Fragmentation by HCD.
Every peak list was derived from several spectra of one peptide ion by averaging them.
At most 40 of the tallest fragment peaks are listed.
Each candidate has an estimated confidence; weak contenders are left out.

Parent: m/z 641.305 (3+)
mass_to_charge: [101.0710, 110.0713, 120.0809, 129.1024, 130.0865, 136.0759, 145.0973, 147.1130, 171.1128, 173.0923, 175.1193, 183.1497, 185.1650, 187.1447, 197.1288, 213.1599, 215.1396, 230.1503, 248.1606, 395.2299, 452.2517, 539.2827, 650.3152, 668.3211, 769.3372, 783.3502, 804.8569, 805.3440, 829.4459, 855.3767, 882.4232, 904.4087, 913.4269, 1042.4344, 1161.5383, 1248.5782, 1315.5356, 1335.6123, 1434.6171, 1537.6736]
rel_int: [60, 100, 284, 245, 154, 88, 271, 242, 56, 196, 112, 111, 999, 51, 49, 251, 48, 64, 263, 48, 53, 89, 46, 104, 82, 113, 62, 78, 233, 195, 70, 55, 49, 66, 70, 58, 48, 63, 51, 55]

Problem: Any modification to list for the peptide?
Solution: Yes, it is modified: a sodium ion in place of a proton on D13.

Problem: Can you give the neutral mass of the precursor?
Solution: Multiplying (m/z − 1.00728) by 3 gives a neutral mass of 1920.893 Da.

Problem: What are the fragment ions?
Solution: 147.11 = y1 +K, 248.16 = y2 +T, 395.23 = y3 +F, 452.25 = y4 +G, 539.28 = y5 +S, 668.32 = y6 +E, 805.34 = y7 +D(na), 904.41 = y8 +V, 1161.54 = y11 +GTV, 1248.58 = y12 +S, 1335.61 = y13 +S, 1537.67 = y15 +SD, 769.34 = y15^2, 804.86 = y16^2 +A, 855.38 = y17^2 +T, 213.16 = b2 +VI, 129.10 = y1-H2O, 130.09 = y1-NH3, 230.15 = y2-H2O, 650.32 = y6-H2O, 185.17 = a2, 145.10 = int(TA-CO), 173.09 = int(TA), 187.14 = int(IT-CO), 197.13 = int(IT-H2O), 215.14 = int(IT), 120.08 = immonium F

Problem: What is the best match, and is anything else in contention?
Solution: VITASDSSGTVVDESGFTK + a sodium ion in place of a proton (+21.982 Da) (site open) (99%)

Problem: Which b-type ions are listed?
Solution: b2.

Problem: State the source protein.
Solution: NADP-specific glutamate dehydrogenase (gdhA, P00370), residues 258 to 276.

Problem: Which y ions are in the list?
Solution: y1, y2, y3, y4, y5, y6, y7, y8, y11, y12, y13, y15, y16 and y17.